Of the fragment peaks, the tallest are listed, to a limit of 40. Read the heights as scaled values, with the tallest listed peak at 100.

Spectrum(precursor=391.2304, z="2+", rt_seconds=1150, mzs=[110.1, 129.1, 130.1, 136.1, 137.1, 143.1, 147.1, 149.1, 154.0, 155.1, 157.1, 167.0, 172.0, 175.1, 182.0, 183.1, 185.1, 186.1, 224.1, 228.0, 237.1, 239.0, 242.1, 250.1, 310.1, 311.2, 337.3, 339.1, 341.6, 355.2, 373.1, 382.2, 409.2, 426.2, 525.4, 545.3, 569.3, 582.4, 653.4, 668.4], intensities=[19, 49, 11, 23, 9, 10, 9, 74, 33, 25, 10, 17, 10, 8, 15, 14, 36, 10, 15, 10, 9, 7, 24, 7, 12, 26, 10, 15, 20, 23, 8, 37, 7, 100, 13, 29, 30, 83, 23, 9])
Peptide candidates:
1) QAGVAIGR(+10.01) (confidence 0.99)
Formula: C26[13C]6H58N8[15N]4O10
Calculated mass: 780.4482 Da
Explained intensity: 48%
Bond coverage: 7 of 7
Protein's organism: Homo sapiens
What each peak is:
167.0,y1-H2O
172.0,a2
182.0,b2-H2O
185.1,y1
224.1,y2-H2O
239.0,b3-H2O
242.1,y2
337.3,y3-H2O
339.1,b4-NH3
355.2,y3
382.2,p-H2O++
426.2,y4
525.4,y5
582.4,y6
653.4,y7

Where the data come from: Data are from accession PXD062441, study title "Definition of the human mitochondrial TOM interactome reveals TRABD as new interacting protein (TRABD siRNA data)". Sample organism: Homo sapiens. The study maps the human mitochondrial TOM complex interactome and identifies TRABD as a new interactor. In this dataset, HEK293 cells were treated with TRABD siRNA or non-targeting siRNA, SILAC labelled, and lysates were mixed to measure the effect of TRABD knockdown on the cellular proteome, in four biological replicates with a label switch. Digestion: trypsin. Recorded with HCD fragmentation (instrument: Orbitrap Ascend). Expect fragment mass errors of up to 0.5 m/z.